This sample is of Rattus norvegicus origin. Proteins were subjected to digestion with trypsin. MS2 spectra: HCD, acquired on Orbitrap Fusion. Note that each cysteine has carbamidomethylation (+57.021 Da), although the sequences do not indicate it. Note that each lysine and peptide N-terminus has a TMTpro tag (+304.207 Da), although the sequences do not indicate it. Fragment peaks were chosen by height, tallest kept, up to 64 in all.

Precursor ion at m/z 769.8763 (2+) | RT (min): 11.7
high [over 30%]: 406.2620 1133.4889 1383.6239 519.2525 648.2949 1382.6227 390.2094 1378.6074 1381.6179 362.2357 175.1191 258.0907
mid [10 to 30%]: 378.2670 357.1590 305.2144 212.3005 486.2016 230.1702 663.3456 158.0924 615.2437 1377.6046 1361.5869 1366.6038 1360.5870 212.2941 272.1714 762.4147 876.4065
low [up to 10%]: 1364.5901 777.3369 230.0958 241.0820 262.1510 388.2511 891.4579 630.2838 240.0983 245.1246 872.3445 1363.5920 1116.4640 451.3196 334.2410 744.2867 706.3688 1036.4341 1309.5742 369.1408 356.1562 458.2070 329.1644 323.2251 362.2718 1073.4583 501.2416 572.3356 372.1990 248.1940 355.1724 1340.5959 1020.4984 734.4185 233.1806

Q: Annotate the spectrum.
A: 175.12 -> y1, 262.15 -> y2, 390.21 -> y3, 519.25 -> y4, 648.29 -> y5, 777.34 -> y6, 876.41 -> y7, 1036.43 -> y8, 1133.49 -> y9, 406.26 -> b1, 663.35 -> b3, 762.41 -> b4, 891.46 -> b5, 1020.50 -> b6, 158.09 -> y1-17, 245.12 -> y2-17, 372.20 -> y3-18, 501.24 -> y4-18, 630.28 -> y5-18, 1116.46 -> y9-17, 378.27 -> a1, 734.42 -> a4, 230.10 -> int PC-28, 258.09 -> int PC, 357.16 -> int PCV, 486.20 -> int PCVE, 615.24 -> int PCVEE, 744.29 -> int PCVEEE, 305.21 -> cleaved tag

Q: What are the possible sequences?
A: TPCVEEEQSR [secure, 99%]

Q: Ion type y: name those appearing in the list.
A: y1, y2, y3, y4, y5, y6, y7, y8 and y9.

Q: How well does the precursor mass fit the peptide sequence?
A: The error is +0.9 ppm, given a calculated m/z of 769.8756.